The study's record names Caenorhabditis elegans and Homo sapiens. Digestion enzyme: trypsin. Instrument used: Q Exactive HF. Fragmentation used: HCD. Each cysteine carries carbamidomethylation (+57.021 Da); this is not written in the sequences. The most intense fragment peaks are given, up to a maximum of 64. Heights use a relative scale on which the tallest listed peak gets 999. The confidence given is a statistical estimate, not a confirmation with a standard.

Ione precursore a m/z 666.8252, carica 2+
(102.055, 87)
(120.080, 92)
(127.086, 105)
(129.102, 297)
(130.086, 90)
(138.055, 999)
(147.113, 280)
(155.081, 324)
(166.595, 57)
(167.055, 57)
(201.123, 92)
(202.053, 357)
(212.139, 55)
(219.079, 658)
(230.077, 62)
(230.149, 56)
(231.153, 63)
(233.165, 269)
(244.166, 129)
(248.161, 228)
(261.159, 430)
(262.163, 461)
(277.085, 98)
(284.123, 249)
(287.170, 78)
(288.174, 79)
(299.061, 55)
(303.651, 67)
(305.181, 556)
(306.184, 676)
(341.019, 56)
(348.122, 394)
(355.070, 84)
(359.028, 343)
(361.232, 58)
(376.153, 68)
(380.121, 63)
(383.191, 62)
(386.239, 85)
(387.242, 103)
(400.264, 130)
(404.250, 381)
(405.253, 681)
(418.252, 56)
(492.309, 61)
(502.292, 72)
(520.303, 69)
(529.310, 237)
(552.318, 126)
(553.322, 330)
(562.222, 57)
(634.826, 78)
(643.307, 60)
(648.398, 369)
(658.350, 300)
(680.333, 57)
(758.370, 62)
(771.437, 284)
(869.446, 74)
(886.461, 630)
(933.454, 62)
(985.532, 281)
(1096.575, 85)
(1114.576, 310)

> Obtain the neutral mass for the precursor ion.
The value is 1331.636 Da, the product of (m/z − 1.00728) and 2.

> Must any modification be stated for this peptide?
Yes, it has oxidation on M2.

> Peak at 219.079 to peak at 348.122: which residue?
A gap of 129.043 fits glutamate (E), residue mass 129.043.

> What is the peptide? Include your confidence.
AM[Oxidation]EVDIEERPK
Certainty: 99%

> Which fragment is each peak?
147.11 y1; 244.17 y2; 400.26 y3; 529.31 y4; 658.35 y5; 771.44 y6; 886.46 y7; 985.53 y8; 1114.58 y9; 219.08 b2; 348.12 b3; 562.22 b5; 129.10 y1-H2O; 130.09 y1-NH3; 869.45 y7-NH3; 1096.58 y9-H2O; 155.08 b2-CH4SO; 284.12 b3-CH4SO; 383.19 b4-CH4SO; 634.83 prec-CH4SO 2+; 376.15 int(M[Oxidation]EV); 102.06 imm. E

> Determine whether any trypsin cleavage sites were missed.
Missed sites: 0.

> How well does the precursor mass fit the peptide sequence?
-2.5 ppm, based on a calculated m/z of 666.8268.

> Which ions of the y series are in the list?
y1, y2, y3, y4, y5, y6, y7, y8 and y9.

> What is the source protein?
Nucleolar protein 16 (NOP16, Q9Y3C1, Homo sapiens), residues 75 to 85.